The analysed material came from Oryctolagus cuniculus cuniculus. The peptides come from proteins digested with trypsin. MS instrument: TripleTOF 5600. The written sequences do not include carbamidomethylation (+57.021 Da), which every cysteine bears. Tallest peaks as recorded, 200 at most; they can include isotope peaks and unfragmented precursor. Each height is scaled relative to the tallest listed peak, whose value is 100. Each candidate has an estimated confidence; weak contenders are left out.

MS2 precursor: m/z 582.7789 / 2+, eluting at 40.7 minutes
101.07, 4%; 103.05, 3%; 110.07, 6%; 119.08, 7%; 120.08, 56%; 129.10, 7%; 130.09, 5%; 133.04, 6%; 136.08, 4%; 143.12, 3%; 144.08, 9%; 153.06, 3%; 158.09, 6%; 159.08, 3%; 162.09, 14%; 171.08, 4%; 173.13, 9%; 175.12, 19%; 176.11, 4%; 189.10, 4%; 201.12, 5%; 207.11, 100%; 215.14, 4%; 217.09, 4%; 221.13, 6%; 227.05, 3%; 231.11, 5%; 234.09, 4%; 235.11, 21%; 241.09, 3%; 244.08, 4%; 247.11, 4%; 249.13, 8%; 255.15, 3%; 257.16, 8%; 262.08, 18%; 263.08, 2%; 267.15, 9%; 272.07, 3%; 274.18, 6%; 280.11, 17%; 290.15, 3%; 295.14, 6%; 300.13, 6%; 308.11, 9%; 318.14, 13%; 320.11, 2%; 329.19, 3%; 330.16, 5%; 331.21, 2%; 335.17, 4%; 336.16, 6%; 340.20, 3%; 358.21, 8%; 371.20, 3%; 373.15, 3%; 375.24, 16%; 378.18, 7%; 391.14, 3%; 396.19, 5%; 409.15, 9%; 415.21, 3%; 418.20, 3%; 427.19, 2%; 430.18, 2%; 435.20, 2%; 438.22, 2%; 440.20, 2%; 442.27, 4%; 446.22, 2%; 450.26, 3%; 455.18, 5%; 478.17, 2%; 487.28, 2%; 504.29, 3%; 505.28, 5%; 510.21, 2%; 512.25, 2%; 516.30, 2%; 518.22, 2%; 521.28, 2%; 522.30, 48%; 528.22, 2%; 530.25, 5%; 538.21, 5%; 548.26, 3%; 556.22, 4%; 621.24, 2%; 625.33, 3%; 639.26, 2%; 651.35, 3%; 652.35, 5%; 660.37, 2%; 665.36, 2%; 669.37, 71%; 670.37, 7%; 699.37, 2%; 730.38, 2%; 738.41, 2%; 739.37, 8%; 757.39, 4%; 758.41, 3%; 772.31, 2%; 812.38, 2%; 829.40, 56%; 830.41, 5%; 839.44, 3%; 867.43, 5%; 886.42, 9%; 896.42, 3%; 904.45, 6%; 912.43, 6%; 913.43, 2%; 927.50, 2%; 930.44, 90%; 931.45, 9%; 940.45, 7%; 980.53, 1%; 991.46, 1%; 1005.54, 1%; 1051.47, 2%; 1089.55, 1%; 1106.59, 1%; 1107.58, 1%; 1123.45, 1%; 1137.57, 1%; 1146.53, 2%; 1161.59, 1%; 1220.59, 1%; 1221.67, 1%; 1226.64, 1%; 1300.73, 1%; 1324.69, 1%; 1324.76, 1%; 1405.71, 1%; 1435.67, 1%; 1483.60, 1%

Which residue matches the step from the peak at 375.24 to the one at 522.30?
The spacing of 147.06 matches phenylalanine (F), whose residue mass is 147.07.

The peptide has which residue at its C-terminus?
Arginine (R).

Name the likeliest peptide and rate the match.
SFTCFFTVR
Certainty: 0.99

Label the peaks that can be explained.
120.08 immonium F; 133.04 immonium C(cam); 158.09 y1-NH3; 175.12 y1; 201.12 TV internal; 207.11 a2; 217.09 b2-H2O; 221.13 FT-CO internal; 231.11 FT-H2O internal; 234.09 TC-CO internal; 235.11 b2; 249.13 FT internal; 257.16 y2-NH3; 262.08 TC internal; 274.18 y2; 280.11 CF-CO internal; 295.14 FF internal; 308.11 CF internal; 318.14 b3-H2O; 336.16 b3; 358.21 y3-NH3; 375.24 y3; 378.18 FFT-H2O internal; 391.14 FTC-H2O internal; 396.19 FFT internal; 409.15 FTC internal; 415.21 y6++; 478.17 b4-H2O; 504.29 y4-H2O; 505.28 y4-NH3; 522.30 y4; 530.25 y8-H2O++; 556.22 FTCF internal; 651.35 y5-H2O; 652.35 y5-NH3; 669.37 y5; 772.31 b6-H2O; 812.38 y6-NH3; 829.40 y6; 830.41 y6 13C; 912.43 y7-H2O; 913.43 y7-H2O 13C; 930.44 y7; 931.45 y7 13C

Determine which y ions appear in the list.
y1, y2, y3, y4, y5, y6 and y7.

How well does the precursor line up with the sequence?
Taking 582.7790 as the calculated m/z, the error equals -0.1 ppm.

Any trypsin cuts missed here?
Zero.

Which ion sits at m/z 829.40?
That's y6 at m/z 829.40, in other words the last 6 residues (CFFTVR), charge 1+.